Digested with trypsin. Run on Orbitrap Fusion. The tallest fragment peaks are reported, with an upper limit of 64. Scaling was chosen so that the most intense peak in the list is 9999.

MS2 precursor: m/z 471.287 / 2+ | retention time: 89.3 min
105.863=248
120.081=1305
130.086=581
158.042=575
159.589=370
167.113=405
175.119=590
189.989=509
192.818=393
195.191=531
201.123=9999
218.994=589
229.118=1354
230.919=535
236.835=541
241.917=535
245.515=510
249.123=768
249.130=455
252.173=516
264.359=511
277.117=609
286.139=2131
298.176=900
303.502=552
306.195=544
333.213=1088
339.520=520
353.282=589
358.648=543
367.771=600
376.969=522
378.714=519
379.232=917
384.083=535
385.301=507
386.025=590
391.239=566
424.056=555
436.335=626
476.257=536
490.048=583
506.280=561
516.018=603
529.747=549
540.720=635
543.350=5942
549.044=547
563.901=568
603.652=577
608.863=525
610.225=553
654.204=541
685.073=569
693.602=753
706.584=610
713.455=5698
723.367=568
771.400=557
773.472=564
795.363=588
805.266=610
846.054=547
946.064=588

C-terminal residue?
K, that is, lysine.

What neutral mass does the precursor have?
With 1.00728 as the proton mass, (m/z − 1.00728) × 2 = 940.559 Da.

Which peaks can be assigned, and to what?
- y1-NH3, 130.09
- a2, 201.12
- b2, 229.12
- b3, 286.14
- int PLS, 298.18
- y3, 333.21
- y5, 543.35
- y7, 713.46

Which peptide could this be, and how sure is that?
DLGLPLSVK [90%]

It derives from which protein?
Uncharacterized protein (CHLRE_16g665300v5, A8JF86), residues 329 to 337.